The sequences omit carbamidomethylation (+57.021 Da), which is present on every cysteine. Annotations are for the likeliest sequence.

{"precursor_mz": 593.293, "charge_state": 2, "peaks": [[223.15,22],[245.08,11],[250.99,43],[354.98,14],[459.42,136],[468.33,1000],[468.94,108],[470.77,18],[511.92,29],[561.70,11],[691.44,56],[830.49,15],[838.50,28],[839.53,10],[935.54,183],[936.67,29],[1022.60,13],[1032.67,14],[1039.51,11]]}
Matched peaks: 223.15 [a2], 250.99 [b2], 459.42 [y8-18^2], 468.33 [y8^2], 511.92 [y9^2], 691.44 [y6], 838.50 [y7], 839.53 [y7+i], 935.54 [y8], 936.67 [y8+i], 1039.51 [b9]
Peptide call: YSPFTTNVEK, probability 0.99
Mods: none
Calculated monoisotopic mass: 1184.5714 Da
Explained intensity: 88%
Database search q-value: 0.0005
Source protein: Nitrate reductase alpha chain (narG, P42175)
Protein positions: 1017-1026
Organism: Bacillus subtilis
Residues whose order the peaks leave open: T5-E9

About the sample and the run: The sample is from Bacillus subtilis subsp. subtilis str. 168. The study looks for new ribosome rescue factors in Bacillus subtilis and identifies YlmH as a ribosome-associated quality control factor. Proteomics of anti-FLAG pull-downs (YlmH-FLAG, other tagged proteins and an untagged control) confirmed that YlmH co-purifies with 50S ribosomal subunit proteins. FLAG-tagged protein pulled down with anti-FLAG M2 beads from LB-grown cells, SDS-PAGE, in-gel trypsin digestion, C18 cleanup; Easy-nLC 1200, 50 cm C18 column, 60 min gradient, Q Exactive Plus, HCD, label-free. Sample details: strain: 168; material: cells; medium: LB; extract: anti-FLAG affinity pull-down, in-gel tryptic digest. Proteins were proteolysed with trypsin. Analysis was carried out on Q Exactive Plus. Low-resolution MS/MS; allow 0.5 m/z on fragment masses.